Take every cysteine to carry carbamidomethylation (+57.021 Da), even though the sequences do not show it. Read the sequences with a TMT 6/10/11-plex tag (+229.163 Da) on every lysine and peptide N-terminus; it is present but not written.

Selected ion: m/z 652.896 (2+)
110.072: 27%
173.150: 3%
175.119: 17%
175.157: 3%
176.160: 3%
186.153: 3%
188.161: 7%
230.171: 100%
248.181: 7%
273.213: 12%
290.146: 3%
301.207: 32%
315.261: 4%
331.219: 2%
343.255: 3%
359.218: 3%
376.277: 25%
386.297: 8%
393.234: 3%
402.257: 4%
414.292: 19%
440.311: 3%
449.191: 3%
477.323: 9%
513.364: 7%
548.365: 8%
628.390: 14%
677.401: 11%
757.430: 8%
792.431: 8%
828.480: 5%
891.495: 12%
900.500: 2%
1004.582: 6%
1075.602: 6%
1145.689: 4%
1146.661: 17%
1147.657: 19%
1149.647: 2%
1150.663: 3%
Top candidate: AIVDEATK
ID confidence: 0.99
Formula: C52[13C]8H103N11[15N]2O18 | Explained intensity: 64% | Backbone bonds with an ion: 7 of 7 | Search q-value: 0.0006 | Protein match: Apolipoprotein A-I (APOA1, A0ABI7YH13) | Protein positions: 304-311
Labelled peaks:
230.171  intact tag
273.213  a(1)
301.207  b(1)
376.277  y(1)
386.297  a(2)
414.292  b(2)
477.323  y(2)
513.364  b(3)
548.365  y(3)
628.390  b(4)
677.401  y(4)
757.430  b(5)
792.431  y(5)
891.495  y(6)
1004.582  y(7)

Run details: Derived from Felis catus. Peptides were generated by digestion with trypsin. Acquisition instrument: Q Exactive.